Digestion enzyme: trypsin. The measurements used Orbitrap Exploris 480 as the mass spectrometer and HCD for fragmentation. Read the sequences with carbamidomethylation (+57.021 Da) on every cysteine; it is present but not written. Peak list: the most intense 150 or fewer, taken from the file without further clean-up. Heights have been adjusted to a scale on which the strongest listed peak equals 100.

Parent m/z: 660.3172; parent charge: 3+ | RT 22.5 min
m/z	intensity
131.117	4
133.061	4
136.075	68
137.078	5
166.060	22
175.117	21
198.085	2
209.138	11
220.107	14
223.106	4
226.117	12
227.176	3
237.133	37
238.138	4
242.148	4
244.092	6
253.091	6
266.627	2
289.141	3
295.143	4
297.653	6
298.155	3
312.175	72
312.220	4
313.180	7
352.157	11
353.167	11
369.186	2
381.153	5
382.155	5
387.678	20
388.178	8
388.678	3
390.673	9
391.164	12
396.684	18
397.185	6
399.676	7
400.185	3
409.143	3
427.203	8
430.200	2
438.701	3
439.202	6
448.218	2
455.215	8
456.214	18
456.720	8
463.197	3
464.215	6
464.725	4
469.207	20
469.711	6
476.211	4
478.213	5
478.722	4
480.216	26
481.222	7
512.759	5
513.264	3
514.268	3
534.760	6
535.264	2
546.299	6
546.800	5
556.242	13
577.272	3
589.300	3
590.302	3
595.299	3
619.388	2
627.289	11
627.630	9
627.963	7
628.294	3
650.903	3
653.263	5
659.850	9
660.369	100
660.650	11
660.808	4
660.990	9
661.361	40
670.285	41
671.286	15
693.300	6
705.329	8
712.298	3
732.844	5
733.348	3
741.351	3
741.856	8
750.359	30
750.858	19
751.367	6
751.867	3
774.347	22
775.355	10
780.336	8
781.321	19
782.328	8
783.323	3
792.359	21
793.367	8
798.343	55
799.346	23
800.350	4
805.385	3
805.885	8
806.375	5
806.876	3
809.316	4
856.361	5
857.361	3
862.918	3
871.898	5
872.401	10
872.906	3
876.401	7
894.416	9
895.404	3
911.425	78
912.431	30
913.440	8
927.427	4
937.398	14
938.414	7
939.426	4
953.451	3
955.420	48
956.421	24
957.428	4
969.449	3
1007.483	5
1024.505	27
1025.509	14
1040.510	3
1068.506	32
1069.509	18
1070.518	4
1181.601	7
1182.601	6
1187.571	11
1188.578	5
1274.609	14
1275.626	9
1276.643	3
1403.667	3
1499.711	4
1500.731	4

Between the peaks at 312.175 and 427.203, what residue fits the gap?
The gap comes to 115.028. The residue that fits is aspartate (D), residue mass 115.027.

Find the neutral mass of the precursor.
From (m/z − 1.00728) × 3 we get 1977.930 Da.

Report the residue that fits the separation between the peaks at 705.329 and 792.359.
The separation is 87.030, consistent with serine (S) at residue mass 87.032.

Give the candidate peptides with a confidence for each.
VHDQPQSYILQNEDHR
Certainty: 0.99

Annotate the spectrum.
136.075 imm Y; 137.078 imm Y isotope; 175.117 y1; 209.138 a2; 226.117 int. QP; 227.176 int. IL; 237.133 b2; 238.138 b2 isotope; 242.148 int. LQ; 244.092 int. DQ; 253.091 int. HD; 289.141 b5++; 312.175 y2; 313.180 y2 isotope; 352.157 b3; 353.167 b6++; 387.678 b7-H2O++; 388.178 b7-H2O++ isotope; 388.678 b7-H2O++ 2nd isotope; 390.673 y6-H2O++; 391.164 y6-NH3++; 396.684 b7++; 397.185 b7++ isotope; 399.676 y6++; 427.203 y3; 456.214 y7++; 469.207 b8-H2O++; 469.711 b8-H2O++ isotope; 476.211 int. PQSY; 478.213 b8++; 480.216 b4; 481.222 b4 isotope; 512.759 y8++; 513.264 y8++ isotope; 534.760 b9++; 535.264 b9++ isotope; 556.242 y4; 577.272 b5; 627.289 y15+++; 653.263 y5-NH3; 670.285 y5; 671.286 y5 isotope; 705.329 b6; 741.351 y12-H2O++; 750.359 y12++; 750.858 y12++ isotope; 774.347 b7-H2O; 775.355 b7-H2O isotope; 780.336 y6-H2O; 781.321 y6-NH3; 782.328 y6-NH3 isotope; 792.359 b7; 793.367 b7 isotope; 798.343 y6; 799.346 y6 isotope; 800.350 y6 2nd isotope; 805.385 y13-H2O++; 871.898 y14++; 872.401 y14++ isotope; 872.906 y14++ 2nd isotope; 911.425 y7; 912.431 y7 isotope; 913.440 y7 2nd isotope; 927.427 a8; 955.420 b8; 956.421 b8 isotope; 957.428 b8 2nd isotope; 1007.483 y8-NH3; 1024.505 y8; 1025.509 y8 isotope; 1040.510 a9; 1068.506 b9; 1069.509 b9 isotope; 1070.518 b9 2nd isotope; 1187.571 y9; 1188.578 y9 isotope; 1274.609 y10; 1499.711 y12